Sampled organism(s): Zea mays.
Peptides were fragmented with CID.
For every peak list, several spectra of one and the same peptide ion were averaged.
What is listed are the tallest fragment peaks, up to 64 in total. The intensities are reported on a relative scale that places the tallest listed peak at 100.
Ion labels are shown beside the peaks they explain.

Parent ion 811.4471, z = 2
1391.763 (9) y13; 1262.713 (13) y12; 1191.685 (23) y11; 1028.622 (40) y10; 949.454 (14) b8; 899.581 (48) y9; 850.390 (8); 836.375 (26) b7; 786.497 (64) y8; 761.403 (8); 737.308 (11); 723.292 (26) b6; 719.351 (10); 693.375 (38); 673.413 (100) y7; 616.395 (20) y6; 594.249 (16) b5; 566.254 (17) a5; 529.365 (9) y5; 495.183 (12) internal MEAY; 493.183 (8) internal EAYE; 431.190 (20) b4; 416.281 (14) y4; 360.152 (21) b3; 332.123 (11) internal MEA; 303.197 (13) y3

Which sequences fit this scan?
VMEAYELIGSLLVGK 99%